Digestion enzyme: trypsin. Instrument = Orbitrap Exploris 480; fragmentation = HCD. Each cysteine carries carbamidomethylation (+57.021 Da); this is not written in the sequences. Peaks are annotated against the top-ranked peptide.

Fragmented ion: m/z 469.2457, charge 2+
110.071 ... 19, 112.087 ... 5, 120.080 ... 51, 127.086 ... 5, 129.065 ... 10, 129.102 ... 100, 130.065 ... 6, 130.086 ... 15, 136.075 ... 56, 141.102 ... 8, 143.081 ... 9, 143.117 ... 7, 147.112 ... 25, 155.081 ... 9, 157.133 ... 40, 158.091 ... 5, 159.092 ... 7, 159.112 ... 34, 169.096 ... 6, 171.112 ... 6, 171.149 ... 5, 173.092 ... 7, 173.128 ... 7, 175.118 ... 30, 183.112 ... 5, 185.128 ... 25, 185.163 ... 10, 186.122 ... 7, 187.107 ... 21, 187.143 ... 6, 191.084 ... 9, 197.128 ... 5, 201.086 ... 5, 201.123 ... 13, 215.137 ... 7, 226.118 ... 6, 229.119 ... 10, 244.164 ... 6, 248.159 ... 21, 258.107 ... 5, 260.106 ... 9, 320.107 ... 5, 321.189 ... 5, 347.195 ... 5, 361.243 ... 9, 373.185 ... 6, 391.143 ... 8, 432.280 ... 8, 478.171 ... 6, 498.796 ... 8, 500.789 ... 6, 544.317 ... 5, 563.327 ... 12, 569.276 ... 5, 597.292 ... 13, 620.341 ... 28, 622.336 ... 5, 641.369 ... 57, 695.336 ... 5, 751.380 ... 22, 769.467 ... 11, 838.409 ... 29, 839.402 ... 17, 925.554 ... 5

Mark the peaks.
147.112 (y1), 248.159 (y2), 361.243 (y3), 432.280 (y4), 620.341 (y6), 751.380 (y7), 838.409 (y8), 187.107 (b2), 129.102 (y1-H2O), 130.086 (y1-NH3), 169.096 (b2-H2O), 159.112 (a2), 260.106 (int(GMA)), 320.107 (int(MGM)), 391.143 (int(MGMA))

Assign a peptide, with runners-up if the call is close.
VSMGMAITK, firm, 99%

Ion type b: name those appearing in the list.
b2.

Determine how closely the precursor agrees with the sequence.
The theoretical m/z is 469.2459, which gives an error of -0.4 ppm.

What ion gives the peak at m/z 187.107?
The peak at m/z 187.107 belongs to b2, i.e. the first 2 residues (VS), charge 1+.